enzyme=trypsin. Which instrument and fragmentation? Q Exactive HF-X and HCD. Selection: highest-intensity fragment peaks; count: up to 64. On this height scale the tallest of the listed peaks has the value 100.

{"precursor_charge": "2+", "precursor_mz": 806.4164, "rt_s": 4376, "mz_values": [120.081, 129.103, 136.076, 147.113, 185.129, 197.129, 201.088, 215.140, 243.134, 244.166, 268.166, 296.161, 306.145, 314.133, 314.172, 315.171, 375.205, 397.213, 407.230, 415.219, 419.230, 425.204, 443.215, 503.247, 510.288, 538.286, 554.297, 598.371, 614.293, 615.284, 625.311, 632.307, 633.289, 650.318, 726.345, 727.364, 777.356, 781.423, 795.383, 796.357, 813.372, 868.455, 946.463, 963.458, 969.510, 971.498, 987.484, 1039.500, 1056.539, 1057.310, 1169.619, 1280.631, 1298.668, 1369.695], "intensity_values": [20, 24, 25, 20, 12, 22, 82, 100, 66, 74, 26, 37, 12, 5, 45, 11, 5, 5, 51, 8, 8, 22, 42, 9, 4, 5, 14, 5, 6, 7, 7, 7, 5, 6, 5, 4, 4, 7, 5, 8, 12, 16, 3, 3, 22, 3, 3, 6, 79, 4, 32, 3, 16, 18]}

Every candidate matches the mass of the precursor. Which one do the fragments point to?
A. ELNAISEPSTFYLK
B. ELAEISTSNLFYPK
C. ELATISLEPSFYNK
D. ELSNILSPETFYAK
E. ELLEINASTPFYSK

B. b and y ions matched: 3 for A, 14 for B, 6 for C, 3 for D and 5 for E.

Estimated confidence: 99%
Peaks accounted for: a2+ = 215.140 | internal AE = 201.088 | y9+ = 1056.539 | y2+ = 244.166 | b2+ = 243.134 | y3+ = 407.230 | b3+ = 314.172 | b4+ = 443.215 | b3-H2O+ = 296.161 | y10+ = 1169.619 | imm. Y = 136.076 | y1-H2O+ = 129.103 | y8+ = 969.510 | b4-H2O+ = 425.204 | imm. F = 120.081 | y1+ = 147.113 | y12+ = 1369.695 | y7+ = 868.455 | y11+ = 1298.668 | y4+ = 554.297 | internal LA = 185.129 | a4+ = 415.219 | y6+ = 781.423 | internal NLF = 375.205 | b5-H2O+ = 538.286